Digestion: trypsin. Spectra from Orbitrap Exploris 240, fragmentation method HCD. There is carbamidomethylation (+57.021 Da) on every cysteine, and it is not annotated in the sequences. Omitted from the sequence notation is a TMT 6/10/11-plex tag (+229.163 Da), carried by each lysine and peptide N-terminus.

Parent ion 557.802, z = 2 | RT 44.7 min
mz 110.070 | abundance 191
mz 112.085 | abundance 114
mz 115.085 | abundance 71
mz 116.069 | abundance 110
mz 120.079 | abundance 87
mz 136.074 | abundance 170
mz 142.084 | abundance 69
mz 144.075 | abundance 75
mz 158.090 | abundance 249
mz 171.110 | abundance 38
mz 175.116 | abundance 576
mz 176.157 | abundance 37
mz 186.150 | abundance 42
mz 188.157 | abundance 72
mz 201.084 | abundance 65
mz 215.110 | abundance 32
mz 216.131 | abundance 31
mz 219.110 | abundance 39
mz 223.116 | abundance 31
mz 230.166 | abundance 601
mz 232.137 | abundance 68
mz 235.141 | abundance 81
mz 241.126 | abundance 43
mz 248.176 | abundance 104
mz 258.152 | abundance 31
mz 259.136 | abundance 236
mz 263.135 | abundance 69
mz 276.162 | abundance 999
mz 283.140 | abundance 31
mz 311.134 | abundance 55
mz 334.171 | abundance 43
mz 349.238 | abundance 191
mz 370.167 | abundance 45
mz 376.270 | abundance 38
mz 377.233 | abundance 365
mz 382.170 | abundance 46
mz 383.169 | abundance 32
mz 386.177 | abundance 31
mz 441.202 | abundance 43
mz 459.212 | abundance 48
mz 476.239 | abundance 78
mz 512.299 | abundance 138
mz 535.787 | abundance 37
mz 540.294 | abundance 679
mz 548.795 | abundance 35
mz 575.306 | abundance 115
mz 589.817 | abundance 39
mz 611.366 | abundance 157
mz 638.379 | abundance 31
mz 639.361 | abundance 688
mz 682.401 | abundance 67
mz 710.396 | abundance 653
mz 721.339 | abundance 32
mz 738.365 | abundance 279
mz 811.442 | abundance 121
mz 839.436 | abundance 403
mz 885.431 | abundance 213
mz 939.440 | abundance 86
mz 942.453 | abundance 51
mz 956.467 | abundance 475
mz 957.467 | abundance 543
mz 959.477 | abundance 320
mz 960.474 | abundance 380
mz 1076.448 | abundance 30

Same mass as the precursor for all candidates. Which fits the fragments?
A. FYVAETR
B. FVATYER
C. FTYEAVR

Candidate A.

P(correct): 0.99
Matched peaks:
mz,ion
112.085,imm(R-17)
120.079,imm(F)
136.074,imm(Y)
158.090,y1-17
171.110,internal-VA
175.116,y1
201.084,internal-AE
230.166,intact tag
235.141,internal-YV-28
258.152,y2-18
259.136,y2-17
263.135,internal-YV
276.162,y2
334.171,internal-YVA
349.238,a1
377.233,b1
459.212,y4-17
476.239,y4
512.299,a2
540.294,b2
548.795,precursor-18^2
575.306,y5
611.366,a3
639.361,b3
682.401,a4
710.396,b4
721.339,y6-17
738.365,y6
811.442,a5
839.436,b5